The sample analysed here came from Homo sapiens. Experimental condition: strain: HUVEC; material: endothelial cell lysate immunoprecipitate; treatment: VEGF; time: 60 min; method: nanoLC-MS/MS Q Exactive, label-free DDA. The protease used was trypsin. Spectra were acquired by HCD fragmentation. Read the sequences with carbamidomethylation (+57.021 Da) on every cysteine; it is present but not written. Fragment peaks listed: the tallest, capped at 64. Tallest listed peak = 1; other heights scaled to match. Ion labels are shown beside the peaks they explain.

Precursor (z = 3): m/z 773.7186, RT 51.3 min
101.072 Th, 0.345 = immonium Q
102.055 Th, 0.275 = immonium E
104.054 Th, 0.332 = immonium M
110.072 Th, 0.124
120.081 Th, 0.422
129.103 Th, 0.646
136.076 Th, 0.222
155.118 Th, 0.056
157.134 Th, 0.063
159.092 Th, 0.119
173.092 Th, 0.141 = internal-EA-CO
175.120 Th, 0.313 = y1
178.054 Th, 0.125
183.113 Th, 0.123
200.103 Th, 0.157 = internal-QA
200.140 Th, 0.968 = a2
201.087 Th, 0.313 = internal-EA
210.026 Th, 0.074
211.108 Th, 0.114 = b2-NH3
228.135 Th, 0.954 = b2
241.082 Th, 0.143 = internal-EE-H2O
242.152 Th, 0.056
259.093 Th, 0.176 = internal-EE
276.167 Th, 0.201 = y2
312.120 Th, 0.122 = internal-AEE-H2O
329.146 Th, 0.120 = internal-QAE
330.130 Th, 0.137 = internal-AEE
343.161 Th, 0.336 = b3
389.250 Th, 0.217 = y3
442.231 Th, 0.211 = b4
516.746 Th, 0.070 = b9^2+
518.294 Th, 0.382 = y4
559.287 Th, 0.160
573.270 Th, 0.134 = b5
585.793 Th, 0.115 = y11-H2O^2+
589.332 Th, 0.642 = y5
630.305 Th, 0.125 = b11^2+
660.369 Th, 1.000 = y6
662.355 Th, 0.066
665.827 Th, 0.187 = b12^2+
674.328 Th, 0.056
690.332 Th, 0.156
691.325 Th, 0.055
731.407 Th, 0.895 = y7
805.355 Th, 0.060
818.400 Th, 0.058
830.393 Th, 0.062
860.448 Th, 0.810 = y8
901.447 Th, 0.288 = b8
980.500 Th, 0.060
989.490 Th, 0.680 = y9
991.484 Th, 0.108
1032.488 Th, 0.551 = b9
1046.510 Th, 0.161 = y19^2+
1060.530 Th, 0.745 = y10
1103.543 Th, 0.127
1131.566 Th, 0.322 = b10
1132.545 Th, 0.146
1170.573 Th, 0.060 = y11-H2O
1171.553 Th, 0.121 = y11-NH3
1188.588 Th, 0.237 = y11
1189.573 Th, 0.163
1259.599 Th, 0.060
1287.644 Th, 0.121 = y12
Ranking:
1. NLDVMKEAMVQAEEAAAEITR [99%]
Chemical formula: C96H163N27O35S2 | Calculated mass: 2318.1246 Da | Cleavages seen: 17 of 20 | Taxon: Homo sapiens | Order not shown by the fragments: N1-L2, K6-A8